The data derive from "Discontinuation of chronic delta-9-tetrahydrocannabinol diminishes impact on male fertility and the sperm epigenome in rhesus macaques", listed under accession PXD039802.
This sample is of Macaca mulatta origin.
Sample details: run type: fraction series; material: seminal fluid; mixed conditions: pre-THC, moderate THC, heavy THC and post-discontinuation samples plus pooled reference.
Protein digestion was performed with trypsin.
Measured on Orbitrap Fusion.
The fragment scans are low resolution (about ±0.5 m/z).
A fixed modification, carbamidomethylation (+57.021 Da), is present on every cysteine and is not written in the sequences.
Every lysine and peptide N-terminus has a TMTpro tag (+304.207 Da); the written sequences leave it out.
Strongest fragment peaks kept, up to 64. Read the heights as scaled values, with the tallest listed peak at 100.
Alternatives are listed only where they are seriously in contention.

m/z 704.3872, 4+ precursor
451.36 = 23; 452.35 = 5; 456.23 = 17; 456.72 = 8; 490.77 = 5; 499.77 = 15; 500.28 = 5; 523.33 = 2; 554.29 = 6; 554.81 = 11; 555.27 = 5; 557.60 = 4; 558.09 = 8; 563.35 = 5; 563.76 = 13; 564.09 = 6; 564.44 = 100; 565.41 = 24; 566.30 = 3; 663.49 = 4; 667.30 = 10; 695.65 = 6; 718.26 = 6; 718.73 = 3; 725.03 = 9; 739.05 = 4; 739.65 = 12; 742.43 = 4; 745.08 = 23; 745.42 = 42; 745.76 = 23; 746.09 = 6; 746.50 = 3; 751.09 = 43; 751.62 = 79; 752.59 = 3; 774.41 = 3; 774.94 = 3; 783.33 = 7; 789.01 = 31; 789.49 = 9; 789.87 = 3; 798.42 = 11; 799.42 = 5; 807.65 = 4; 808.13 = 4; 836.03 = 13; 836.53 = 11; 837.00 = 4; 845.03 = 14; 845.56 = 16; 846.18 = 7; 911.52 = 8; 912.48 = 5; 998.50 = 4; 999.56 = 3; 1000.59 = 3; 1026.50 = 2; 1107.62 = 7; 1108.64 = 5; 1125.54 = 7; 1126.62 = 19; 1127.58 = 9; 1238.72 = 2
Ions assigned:
451.36 y1+
452.35 y1+ isotope
456.23 b5++
499.77 b6++
523.33 b2+
564.44 y2+
565.41 y2+ isotope
663.49 y3+
667.30 b9-H2O++
798.42 b4+
799.42 b4+ isotope
836.03 y12-H2O++
845.03 y12++
911.52 b5+
998.50 b6+
999.56 b6+ isotope
1126.62 b7+
1127.58 b7+ isotope
Interpretation: AFCDLSQPQTLEELNTVLK (very likely)
PTMs: only the fixed ones
Calculated monoisotopic mass: 2813.5130 Da
Backbone bonds with an ion: 8 of 18
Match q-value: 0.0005
Neutral mass: 2813.520 Da
Order not shown by the fragments: A1-F2, C3-D4, P8-T16